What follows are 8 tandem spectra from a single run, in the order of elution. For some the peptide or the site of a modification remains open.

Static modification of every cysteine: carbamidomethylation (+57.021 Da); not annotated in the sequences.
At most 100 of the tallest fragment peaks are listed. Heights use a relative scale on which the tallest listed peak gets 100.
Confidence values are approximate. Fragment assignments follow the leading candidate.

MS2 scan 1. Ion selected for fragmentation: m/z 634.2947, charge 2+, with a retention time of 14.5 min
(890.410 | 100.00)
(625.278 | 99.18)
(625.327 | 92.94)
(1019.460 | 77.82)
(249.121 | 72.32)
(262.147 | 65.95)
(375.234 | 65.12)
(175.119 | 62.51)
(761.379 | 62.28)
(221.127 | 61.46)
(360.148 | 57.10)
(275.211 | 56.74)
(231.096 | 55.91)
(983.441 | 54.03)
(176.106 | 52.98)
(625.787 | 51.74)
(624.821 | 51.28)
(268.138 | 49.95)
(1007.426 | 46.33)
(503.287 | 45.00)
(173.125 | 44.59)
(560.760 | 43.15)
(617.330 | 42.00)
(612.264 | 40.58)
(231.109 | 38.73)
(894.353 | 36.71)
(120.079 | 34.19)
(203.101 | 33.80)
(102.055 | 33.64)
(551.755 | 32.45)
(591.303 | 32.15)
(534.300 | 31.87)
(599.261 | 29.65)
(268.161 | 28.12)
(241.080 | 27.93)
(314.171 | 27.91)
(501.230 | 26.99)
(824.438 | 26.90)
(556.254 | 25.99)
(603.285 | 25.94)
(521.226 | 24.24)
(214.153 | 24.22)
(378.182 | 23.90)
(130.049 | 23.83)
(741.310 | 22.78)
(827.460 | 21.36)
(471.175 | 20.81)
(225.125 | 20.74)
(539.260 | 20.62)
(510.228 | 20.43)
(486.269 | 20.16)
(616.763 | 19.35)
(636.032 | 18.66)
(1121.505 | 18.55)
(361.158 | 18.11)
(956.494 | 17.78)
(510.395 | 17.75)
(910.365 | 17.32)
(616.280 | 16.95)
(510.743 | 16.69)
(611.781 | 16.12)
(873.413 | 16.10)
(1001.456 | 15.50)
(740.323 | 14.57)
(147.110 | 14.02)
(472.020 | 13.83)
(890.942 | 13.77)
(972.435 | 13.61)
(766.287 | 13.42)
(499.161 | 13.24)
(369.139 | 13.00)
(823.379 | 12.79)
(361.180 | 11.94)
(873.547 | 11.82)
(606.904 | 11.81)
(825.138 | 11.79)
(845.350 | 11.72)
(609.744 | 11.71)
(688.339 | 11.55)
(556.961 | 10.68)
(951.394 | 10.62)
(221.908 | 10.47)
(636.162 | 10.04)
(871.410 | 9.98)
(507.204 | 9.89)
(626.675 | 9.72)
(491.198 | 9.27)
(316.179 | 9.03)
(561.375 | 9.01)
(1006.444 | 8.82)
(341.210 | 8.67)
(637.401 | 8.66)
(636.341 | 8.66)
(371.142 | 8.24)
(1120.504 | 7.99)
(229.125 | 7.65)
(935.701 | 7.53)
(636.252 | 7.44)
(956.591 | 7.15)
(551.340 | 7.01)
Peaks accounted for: 102.06 [immonium E], 120.08 [immonium F], 175.12 [y1], 221.13 [a2], 231.11 [b2-18], 249.12 [b2], 262.15 [y2], 360.15 [b3-18], 375.23 [y3], 486.27 [y4-17], 501.23 [y8-18^2], 503.29 [y4], 507.20 [b4], 510.23 [y8^2], 551.76 [y9-18^2], 560.76 [y9^2], 625.28 [p-18^2], 625.79 [p-17^2], 636.25 [b5], 761.38 [y6], 890.41 [y7], 1001.46 [y8-18], 1006.44 [b8], 1019.46 [y8], 1120.50 [y9]
Call: FTEEEEQLSR
ID confidence: very high
Alternatives: nothing close

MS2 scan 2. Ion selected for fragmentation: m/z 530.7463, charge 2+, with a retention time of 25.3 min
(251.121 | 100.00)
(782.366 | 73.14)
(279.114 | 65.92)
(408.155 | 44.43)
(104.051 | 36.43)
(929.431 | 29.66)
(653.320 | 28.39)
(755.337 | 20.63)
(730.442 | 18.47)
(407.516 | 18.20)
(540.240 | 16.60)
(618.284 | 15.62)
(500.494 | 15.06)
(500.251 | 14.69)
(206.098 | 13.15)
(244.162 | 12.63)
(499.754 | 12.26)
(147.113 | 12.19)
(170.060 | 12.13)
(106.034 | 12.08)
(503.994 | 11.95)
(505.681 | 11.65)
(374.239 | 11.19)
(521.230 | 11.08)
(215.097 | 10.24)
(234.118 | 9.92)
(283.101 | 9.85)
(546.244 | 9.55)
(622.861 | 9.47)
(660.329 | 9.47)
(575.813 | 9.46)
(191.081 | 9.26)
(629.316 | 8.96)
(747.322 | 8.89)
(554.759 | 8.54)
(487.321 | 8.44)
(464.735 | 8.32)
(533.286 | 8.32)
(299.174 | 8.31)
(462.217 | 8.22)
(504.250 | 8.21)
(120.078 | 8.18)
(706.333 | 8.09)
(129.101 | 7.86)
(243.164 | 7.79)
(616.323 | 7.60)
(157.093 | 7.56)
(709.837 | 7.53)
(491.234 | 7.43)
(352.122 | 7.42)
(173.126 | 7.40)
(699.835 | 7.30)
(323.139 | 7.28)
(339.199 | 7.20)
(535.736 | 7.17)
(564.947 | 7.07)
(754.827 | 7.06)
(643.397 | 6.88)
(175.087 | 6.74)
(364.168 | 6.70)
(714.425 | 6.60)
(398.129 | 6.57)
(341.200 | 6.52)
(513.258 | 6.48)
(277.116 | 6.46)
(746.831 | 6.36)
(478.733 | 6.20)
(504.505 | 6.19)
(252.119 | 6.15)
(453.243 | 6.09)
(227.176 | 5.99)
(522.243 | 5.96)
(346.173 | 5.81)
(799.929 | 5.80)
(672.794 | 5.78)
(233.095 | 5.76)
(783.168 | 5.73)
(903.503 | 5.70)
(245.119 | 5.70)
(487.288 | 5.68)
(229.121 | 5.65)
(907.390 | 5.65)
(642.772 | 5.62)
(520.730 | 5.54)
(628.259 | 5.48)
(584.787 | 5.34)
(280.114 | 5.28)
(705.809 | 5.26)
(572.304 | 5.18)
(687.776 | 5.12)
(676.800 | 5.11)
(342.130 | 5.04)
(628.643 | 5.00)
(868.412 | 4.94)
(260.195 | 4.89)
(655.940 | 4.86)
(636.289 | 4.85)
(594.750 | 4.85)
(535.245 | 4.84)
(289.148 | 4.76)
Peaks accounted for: 104.05 [immonium M], 120.08 [immonium F], 245.12 [y2-17], 251.12 [a2], 279.11 [b2], 408.16 [b3], 521.23 [b4], 540.24 [y4], 636.29 [y5-17], 653.32 [y5], 782.37 [y6], 929.43 [y7]
Call: MFEIDYSR
ID confidence: high
Alternatives: nothing close

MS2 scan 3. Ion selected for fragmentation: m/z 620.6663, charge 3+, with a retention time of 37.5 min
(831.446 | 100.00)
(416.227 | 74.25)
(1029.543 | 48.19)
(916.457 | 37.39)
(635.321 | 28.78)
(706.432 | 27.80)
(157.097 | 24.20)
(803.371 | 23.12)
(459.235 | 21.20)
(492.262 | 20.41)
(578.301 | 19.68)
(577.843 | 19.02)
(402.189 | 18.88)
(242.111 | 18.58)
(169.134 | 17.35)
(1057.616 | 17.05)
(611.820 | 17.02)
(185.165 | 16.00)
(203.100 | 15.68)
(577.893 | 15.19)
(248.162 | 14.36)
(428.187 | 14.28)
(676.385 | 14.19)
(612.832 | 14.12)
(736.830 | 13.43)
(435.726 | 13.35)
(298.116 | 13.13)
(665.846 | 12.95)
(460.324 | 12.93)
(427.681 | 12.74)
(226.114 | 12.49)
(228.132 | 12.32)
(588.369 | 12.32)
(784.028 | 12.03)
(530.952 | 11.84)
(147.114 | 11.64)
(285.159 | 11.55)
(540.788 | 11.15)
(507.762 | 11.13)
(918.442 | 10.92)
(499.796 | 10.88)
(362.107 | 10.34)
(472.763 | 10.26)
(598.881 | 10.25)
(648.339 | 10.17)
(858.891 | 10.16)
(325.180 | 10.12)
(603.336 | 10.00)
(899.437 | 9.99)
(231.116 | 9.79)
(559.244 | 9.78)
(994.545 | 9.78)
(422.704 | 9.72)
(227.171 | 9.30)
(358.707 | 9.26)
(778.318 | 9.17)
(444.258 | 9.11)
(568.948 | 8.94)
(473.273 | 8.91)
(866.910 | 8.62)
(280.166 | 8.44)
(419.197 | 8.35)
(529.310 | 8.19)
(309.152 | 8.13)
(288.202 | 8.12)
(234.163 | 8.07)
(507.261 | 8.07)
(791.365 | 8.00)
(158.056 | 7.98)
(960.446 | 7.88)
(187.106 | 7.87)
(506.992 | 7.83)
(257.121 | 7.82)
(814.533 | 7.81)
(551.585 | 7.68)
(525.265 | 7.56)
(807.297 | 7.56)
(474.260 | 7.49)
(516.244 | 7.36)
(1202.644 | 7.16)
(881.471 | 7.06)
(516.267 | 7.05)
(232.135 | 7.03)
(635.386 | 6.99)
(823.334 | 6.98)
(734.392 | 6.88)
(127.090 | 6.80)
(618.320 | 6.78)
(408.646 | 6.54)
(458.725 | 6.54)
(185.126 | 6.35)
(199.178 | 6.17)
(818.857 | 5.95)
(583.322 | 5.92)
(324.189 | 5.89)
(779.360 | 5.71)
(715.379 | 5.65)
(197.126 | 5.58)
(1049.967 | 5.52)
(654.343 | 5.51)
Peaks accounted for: 147.11 [y1], 187.11 [y2-17], 228.13 [b2], 402.19 [b7^2], 416.23 [y8^2], 458.73 [b8^2], 472.76 [y9^2], 529.31 [y10^2], 635.39 [y12-17^2], 676.39 [b12-18^2], 803.37 [b7], 831.45 [y8], 899.44 [b8-17], 916.46 [b8], 1029.54 [b9], 1057.62 [y10]
Call: INCDATKILVQLGETGK
ID confidence: moderate
Alternatives: nothing close
Likely co-fragmented peptide: SPGADLLQVLTK [z=2] - 242.11 [b3], 588.37 [y5], 654.34 [b7], 814.53 [y7], 881.47 [b9], 994.55 [b10]

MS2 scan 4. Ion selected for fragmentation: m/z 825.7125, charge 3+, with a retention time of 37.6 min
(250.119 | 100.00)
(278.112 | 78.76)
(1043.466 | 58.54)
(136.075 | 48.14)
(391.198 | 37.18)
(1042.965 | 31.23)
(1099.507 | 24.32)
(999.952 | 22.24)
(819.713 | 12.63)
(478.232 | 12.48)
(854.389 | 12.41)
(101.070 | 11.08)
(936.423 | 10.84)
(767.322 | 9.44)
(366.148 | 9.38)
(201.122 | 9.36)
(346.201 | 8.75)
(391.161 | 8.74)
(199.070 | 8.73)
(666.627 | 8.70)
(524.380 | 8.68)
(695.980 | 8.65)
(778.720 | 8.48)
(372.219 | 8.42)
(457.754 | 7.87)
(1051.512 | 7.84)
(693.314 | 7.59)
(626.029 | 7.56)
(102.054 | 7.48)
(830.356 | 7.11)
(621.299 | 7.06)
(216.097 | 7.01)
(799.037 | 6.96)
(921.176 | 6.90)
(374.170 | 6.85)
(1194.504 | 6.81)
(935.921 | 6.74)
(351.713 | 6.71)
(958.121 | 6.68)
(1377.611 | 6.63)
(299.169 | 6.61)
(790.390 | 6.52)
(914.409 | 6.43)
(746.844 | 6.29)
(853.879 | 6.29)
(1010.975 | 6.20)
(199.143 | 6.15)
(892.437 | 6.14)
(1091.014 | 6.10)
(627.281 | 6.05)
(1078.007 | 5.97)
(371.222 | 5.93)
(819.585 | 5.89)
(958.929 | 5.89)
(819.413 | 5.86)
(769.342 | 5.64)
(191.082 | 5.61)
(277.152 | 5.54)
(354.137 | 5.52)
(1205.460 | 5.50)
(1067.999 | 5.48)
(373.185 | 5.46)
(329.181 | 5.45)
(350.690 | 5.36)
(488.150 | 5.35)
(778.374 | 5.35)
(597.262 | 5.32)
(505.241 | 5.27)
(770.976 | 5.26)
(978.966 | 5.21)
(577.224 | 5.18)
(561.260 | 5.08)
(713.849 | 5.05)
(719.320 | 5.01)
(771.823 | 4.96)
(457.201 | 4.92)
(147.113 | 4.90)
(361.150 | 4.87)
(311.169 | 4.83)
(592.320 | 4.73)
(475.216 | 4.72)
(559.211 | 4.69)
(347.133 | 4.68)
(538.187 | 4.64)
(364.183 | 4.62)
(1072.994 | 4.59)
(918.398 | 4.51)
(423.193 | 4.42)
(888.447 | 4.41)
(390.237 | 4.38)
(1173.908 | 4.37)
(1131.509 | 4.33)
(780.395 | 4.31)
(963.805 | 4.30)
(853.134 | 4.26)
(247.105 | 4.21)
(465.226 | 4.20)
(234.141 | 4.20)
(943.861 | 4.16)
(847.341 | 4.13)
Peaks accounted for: 101.07 [immonium Q], 102.05 [immonium E], 136.08 [immonium Y], 147.11 [y1], 201.12 [internal IS], 216.10 [internal SQ], 250.12 [a2], 277.15 [internal YI], 278.11 [b2], 311.17 [internal ISQ-18], 329.18 [internal ISQ], 372.22 [y3], 373.19 [b3-18], 374.17 [b3-17], 391.20 [b3], 478.23 [b4], 592.32 [y5-64], 597.26 [y9^2], 769.34 [b6], 819.71 [p-18^3], 853.88 [y14^2], 918.40 [y7], 1042.97 [y17^2], 1043.47 [b17-18^2], 1091.01 [y18-17^2], 1099.51 [y18^2], 1377.61 [y11]
Call: NYISQYSEIAIQM[Oxidation]MMHM[Oxidation]QPK
ID confidence: low
Alternatives: NYISQYSEIAIQM[Oxidation]MM[Oxidation]HMQPK, very low; NYISQYSEIAIQM[Oxidation]M[Oxidation]MHMQPK, very low

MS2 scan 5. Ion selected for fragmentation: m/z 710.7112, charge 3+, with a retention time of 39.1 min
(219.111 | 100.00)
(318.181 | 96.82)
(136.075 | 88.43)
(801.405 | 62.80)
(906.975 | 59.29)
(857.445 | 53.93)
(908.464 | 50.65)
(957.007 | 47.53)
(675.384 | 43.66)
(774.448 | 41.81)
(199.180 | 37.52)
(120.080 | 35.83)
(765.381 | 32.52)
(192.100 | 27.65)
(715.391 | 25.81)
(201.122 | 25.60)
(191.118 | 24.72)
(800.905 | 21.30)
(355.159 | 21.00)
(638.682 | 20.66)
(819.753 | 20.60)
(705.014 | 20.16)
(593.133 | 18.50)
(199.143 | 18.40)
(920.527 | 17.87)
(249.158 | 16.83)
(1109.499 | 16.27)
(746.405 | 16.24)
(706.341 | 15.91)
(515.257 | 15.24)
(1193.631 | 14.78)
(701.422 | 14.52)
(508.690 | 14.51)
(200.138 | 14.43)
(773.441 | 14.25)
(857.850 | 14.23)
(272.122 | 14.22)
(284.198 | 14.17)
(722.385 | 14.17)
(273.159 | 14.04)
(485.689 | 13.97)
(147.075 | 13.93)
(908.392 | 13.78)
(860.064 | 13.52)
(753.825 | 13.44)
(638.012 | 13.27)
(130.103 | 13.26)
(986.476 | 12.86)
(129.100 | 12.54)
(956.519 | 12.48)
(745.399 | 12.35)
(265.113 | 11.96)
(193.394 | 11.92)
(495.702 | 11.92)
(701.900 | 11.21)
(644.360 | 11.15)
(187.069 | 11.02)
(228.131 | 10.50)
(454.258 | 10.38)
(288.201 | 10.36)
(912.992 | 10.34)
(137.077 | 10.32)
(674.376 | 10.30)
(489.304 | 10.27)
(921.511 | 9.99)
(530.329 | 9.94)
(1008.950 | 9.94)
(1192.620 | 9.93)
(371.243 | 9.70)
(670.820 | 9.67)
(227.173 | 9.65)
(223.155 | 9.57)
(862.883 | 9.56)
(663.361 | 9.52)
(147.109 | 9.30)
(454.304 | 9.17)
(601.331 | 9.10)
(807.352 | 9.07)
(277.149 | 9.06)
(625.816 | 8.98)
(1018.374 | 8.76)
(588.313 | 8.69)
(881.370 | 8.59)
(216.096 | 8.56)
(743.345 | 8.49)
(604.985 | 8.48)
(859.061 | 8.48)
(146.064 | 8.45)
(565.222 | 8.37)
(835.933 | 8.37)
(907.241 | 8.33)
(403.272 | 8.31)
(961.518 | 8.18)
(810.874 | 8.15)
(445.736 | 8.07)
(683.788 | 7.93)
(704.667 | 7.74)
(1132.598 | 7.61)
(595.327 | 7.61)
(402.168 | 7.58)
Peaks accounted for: 120.08 [immonium F], 129.10 [y1-18], 191.12 [a2], 219.11 [b2], 284.20 [internal VLA], 318.18 [b3], 355.16 [internal PEQ], 489.30 [y4], 530.33 [b5], 604.99 [y16^3], 638.01 [y17^3], 715.39 [y6], 765.38 [y13^2], 800.91 [y14^2], 857.45 [y15^2], 906.98 [y16^2], 956.52 [y17^2]
Call: AFVVLASQFLSHDPEQLTK
ID confidence: high
Alternatives: nothing close

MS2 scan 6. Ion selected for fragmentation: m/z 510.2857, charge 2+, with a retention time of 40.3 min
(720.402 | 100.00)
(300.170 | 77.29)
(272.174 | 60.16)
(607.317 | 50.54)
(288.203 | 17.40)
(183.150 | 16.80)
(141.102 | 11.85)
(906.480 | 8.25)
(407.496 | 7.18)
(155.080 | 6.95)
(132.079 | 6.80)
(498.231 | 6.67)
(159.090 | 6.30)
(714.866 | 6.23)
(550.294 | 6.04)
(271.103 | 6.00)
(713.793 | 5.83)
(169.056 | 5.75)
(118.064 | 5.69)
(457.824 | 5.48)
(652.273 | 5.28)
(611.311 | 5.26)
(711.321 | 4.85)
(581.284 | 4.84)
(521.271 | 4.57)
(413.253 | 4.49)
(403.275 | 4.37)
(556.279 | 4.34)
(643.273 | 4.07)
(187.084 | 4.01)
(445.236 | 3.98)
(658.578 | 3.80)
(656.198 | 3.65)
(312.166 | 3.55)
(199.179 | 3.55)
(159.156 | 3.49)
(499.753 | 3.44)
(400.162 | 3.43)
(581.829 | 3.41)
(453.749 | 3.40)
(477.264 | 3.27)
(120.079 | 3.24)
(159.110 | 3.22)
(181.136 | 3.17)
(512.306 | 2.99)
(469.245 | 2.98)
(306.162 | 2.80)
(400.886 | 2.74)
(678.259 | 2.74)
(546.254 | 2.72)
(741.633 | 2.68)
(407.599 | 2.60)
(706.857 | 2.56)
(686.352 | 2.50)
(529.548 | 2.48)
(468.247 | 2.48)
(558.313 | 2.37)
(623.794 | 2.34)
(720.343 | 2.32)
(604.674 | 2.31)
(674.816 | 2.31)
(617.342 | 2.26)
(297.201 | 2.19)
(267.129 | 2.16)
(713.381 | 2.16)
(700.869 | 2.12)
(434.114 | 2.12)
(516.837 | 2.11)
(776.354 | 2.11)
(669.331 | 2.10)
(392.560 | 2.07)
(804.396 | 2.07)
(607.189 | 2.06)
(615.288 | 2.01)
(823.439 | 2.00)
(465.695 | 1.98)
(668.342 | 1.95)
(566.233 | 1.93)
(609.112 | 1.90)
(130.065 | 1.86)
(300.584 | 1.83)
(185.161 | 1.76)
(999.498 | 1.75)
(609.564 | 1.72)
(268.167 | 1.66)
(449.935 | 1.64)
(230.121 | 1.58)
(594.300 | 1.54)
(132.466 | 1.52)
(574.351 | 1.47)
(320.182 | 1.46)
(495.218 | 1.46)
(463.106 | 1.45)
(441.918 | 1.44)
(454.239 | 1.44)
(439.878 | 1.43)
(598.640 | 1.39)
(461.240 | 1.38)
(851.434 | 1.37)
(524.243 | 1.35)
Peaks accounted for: 120.08 [immonium F], 159.09 [immonium W], 272.17 [a2], 288.20 [y2], 300.17 [b2], 413.25 [b3], 445.24 [y7-17^2], 453.75 [y7^2], 550.29 [y4], 607.32 [y5], 617.34 [b5], 720.40 [y6], 906.48 [y7]
Call: LWLGFDLR
ID confidence: very high
Alternatives: nothing close

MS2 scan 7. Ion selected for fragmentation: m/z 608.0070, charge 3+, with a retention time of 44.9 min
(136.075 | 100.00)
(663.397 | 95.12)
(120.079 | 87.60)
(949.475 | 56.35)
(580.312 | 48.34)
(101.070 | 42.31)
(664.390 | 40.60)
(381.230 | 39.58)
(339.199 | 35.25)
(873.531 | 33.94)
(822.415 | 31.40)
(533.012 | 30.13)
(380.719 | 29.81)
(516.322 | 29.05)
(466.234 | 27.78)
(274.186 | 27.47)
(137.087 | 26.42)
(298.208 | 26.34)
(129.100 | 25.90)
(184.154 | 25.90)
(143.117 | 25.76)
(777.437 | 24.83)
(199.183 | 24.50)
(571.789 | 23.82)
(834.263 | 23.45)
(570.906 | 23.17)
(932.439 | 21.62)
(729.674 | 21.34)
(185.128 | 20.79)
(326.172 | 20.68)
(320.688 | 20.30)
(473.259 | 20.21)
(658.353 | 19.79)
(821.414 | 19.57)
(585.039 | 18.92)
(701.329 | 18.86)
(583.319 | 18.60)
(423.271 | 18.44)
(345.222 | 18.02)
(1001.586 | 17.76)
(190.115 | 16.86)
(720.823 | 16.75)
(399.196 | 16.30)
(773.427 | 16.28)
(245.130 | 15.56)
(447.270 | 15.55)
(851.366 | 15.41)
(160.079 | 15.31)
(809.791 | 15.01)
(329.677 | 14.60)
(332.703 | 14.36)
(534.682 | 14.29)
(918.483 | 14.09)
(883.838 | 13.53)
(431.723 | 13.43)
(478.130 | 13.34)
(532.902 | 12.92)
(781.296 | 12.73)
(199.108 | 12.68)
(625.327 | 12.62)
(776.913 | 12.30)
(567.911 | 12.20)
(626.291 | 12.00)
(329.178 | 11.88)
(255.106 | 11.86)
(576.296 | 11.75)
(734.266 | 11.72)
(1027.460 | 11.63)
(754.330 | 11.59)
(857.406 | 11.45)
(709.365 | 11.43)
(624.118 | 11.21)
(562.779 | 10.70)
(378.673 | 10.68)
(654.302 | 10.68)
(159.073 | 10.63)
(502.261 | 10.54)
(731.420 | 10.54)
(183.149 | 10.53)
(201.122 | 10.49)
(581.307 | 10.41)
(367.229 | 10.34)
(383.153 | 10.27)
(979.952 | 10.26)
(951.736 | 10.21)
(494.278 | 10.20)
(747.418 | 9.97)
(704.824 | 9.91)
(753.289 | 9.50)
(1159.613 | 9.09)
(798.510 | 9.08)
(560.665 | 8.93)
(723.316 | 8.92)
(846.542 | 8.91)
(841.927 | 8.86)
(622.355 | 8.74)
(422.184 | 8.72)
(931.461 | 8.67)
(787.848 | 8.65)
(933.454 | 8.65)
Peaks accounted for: 101.07 [immonium Q], 120.08 [immonium F], 136.08 [immonium Y], 326.17 [internal PDI], 329.68 [y5^2], 339.20 [internal PIQ], 466.23 [y7-18^2], 502.26 [internal PIQY], 516.32 [b4], 571.79 [y9-17^2], 580.31 [y9^2], 622.36 [b10-18^2], 658.35 [y5], 663.40 [b5], 821.41 [y6], 873.53 [b7], 931.46 [y7-18], 932.44 [y7-17], 949.48 [y7], 1001.59 [b8], 1159.61 [y9]
Call: RFVIFPIQYPDIWK
ID confidence: high
Alternatives: nothing close

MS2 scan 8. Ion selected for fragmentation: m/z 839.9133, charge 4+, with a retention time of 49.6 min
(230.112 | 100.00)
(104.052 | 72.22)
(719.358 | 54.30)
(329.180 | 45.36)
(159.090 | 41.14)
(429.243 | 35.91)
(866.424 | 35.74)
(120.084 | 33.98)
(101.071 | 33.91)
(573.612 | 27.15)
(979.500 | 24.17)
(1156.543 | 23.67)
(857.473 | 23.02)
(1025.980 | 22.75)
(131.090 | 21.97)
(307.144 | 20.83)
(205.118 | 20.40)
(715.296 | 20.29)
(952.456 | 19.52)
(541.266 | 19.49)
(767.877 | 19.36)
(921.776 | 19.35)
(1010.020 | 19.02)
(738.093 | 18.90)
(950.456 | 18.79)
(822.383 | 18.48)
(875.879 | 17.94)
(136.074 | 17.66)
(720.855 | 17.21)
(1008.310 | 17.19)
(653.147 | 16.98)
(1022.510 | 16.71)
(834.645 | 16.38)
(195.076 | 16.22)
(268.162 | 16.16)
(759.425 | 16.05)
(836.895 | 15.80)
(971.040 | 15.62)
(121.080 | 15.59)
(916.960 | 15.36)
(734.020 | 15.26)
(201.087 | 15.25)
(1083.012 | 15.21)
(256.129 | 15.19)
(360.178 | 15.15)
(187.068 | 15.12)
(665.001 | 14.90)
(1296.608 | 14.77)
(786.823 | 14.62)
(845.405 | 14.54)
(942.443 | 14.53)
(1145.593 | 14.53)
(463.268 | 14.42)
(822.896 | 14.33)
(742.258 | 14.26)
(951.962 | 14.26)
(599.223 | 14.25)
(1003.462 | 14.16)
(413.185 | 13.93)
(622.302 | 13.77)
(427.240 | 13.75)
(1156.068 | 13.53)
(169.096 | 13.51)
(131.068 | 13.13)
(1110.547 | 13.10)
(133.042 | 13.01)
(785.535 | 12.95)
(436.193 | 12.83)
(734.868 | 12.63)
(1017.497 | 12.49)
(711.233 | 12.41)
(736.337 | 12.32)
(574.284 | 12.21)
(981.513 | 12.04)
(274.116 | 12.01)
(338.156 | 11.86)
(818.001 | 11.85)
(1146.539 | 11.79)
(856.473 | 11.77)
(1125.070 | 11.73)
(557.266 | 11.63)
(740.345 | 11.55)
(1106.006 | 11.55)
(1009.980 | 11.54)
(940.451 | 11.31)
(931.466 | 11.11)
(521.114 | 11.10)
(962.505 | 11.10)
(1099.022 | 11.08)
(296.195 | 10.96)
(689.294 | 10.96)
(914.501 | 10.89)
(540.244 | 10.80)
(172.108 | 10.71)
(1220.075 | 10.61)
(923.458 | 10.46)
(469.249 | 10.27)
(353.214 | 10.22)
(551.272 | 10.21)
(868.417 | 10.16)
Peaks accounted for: 101.07 [immonium Q], 104.05 [immonium M], 120.08 [immonium F], 133.04 [immonium C(cam)], 159.09 [immonium W], 230.11 [b2], 307.14 [y2], 329.18 [b3], 360.18 [y6^2], 540.24 [b5-17], 551.27 [y4], 557.27 [b5], 622.30 [y5], 719.36 [y6], 734.87 [b14^2], 866.42 [y7], 979.50 [y8], 1017.50 [b28^3], 1022.51 [b20-17^2], 1110.55 [y9], 1296.61 [y10]
Call: TQVPMVVMPHGGPHSSFVTAWMLFPAMLCK
ID confidence: high
Alternatives: nothing close

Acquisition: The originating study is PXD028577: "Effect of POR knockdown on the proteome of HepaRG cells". Sampled organism(s): Homo sapiens. Proteomic effects of CRISPR/Cas9-mediated POR knockdown in the human hepatic cell line HepaRG were studied. Two independent POR knockdown lines were compared with a vector control line using label-free LC-MS/MS, with three biological replicates each. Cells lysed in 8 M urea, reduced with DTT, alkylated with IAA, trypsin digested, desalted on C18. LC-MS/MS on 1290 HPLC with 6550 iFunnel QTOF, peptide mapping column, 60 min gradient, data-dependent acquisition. Recorded for this sample: strain: HepaRG; material: differentiated HepaRG cells. Proteolysis: trypsin. The instrument was 6550 iFunnel Q-TOF LC/MS.